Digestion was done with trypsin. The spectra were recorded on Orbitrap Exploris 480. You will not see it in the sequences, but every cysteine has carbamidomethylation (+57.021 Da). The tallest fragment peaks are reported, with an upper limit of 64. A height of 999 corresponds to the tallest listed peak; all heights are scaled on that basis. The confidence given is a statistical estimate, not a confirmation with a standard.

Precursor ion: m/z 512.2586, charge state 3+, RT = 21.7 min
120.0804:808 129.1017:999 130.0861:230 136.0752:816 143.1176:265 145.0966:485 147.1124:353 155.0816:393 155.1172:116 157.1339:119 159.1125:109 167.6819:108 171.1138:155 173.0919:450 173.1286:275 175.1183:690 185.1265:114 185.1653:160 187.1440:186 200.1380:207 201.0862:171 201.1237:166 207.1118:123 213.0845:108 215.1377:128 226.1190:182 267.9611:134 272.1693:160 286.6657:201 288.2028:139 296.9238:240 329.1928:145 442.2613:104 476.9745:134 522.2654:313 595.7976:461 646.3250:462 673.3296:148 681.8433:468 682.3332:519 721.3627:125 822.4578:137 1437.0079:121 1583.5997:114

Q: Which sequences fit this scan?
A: ATATFLENDRSPGR
Probability correct: 99%
Other contenders: n/a

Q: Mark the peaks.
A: 120.08 [imm(F)], 145.10 [a2], 155.08 [b2-18], 173.09 [b2], 175.12 [y1], 226.12 [b3-18], 286.67 [y5^2], 329.19 [y3], 522.27 [y9^2], 595.80 [y10^2], 646.33 [y11^2], 673.33 [y12-17^2], 681.84 [y12^2]